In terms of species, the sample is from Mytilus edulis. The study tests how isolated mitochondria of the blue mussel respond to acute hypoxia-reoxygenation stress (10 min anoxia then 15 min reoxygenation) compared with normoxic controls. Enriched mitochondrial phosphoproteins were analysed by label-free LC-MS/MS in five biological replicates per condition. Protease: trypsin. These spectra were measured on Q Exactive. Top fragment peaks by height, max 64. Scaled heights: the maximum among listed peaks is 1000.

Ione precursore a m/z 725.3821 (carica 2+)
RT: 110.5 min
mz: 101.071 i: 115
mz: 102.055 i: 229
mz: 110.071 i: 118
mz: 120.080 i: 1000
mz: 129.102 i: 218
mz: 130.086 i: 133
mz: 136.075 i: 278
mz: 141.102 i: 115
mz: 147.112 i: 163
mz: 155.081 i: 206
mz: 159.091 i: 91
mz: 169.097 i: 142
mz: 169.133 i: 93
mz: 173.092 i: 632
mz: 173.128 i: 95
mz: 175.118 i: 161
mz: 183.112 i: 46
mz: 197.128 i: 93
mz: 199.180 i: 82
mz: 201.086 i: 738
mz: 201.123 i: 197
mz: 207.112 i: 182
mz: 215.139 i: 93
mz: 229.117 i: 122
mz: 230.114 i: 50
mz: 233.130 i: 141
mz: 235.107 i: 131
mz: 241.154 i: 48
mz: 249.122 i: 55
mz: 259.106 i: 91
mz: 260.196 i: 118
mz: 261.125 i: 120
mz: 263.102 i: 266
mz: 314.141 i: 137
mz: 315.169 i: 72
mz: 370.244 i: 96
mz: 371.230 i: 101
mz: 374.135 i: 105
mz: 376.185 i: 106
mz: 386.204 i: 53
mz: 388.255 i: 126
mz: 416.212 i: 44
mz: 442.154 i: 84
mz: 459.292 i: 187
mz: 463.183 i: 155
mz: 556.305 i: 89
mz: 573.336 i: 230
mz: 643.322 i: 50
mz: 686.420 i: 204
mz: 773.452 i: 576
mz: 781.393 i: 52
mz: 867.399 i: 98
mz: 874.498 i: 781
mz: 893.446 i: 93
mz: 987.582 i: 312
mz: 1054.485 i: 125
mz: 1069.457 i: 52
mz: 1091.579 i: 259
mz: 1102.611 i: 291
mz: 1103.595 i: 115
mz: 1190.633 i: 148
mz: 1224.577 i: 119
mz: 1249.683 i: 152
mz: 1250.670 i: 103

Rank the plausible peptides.
AEFDLTSLNAQLK (secure)

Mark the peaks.
immonium Q (101.071), immonium E (102.055), immonium F (120.080), y1-H2O (129.102), y1-NH3 (130.086), y1 (147.112), a2 (173.092), int. SL-CO (173.128), int. SL-H2O (183.112), int. LT-H2O (197.128), b2 (201.086), int. SL (201.123), int. LT (215.139), int. DL (229.117), int. FD-CO (235.107), y2 (260.196), int. FD (263.102), int. SLN (315.169), y3-H2O (370.244), y3-NH3 (371.230), int. FDL (376.185), int. SLNA (386.204), y3 (388.255), int. TSLN (416.212), y4 (459.292), b4 (463.183), y5-NH3 (556.305), y5 (573.336), y6 (686.420), y7 (773.452), y8 (874.498), y9 (987.582), y10 (1102.611), y11 (1249.683)

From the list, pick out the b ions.
b2 and b4.

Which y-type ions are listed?
y1, y2, y3, y4, y5, y6, y7, y8, y9, y10 and y11.